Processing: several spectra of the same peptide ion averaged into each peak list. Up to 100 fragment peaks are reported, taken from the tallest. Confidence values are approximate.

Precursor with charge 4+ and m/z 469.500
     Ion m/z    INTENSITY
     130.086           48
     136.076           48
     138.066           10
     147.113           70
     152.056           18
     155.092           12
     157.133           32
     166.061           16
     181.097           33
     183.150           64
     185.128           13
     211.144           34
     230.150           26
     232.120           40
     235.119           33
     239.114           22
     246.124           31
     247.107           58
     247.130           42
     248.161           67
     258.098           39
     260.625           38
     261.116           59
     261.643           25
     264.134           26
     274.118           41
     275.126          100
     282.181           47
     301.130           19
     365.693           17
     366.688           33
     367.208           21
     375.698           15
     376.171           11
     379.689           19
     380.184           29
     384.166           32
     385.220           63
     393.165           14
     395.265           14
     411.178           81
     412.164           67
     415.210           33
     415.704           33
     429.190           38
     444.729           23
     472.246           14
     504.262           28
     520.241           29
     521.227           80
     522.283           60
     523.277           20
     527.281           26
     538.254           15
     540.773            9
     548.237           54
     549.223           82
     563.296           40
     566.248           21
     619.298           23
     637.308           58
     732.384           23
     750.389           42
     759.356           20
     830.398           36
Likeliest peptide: QYHHPLVIHLDHHTK
Match confidence: very high
Modified residues: none
Chemical formula: C86H127N27O21
Calculated mass: 1873.9700 Da
Bonds covered: 9 of 14
What each peak is:
275.13	int(HH)
549.22	b4-NH3
411.18	b3-H2O
147.11	y1
412.16	b3-NH3
248.16	y2
183.15	int(PL-CO)
385.22	y3
522.28	y4
637.31	y5
548.24	b4-H2O
136.08	Y immonium
130.09	y1-NH3
247.13	int(HH-CO)
750.39	y6
274.12	b2-H2O
563.30	b9^2
429.19	b3
211.14	int(PL)
235.12	int(HP)
366.69	y6-H2O^2
380.18	b6-NH3^2
504.26	y4-H2O
264.13	a2
230.15	y2-H2O
261.64	y4^2
732.38	y6-H2O
619.30	y5-H2O
239.11	int(HT)
367.21	y9^3
566.25	b4
759.36	b6-NH3
523.28	y4 isotope
301.13	int(YH)
379.69	b6-H2O^2
538.25	a4
375.70	y6^2
376.17	int(HHT)

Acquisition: The sample is from Escherichia coli. MS2 fragmentation method: HCD.